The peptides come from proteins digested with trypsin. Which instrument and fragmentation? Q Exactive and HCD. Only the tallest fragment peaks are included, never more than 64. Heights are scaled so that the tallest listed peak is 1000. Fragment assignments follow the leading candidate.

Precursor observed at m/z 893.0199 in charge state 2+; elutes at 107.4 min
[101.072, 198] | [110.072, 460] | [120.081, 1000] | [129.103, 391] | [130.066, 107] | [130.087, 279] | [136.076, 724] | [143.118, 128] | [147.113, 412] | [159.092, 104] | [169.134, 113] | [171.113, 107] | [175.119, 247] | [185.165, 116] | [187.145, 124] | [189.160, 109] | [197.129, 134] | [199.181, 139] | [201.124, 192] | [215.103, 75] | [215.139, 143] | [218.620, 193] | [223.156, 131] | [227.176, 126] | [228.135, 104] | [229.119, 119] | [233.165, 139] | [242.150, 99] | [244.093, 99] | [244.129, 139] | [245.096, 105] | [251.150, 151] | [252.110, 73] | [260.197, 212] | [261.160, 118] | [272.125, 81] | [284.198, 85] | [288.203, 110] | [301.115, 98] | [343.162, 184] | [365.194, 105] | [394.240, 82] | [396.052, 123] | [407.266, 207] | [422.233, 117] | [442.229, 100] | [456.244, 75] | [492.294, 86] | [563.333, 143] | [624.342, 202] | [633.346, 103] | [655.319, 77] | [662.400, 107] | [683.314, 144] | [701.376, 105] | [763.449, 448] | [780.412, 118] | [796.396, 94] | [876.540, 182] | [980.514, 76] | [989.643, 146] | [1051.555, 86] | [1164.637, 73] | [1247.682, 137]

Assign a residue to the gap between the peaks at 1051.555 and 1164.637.
The gap is 113.082, which matches leucine or isoleucine (L/I), residue mass 113.084.

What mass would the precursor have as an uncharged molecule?
It comes to 1784.025 Da, via (m/z − 1.00728) × 2.

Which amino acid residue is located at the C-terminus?
K, that is, lysine.

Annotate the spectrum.
147.113 = y1, 260.197 = y2, 407.266 = y3, 989.643 = y9, 683.314 = b7, 796.396 = b8, 980.514 = b10, 1051.555 = b11, 1164.637 = b12, 633.346 = b13^2, 129.103 = y1-18, 130.087 = y1-17, 244.093 = b3-18, 301.115 = b4-18, 1247.682 = b13-18, 624.342 = b13-18^2, 655.319 = a7, 365.194 = internal LNH, 110.072 = imm(H), 120.081 = imm(F)

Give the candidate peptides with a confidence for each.
SSSGLNHILAALTIFLK
Assignment confidence: 99%

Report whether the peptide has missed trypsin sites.
No missed sites.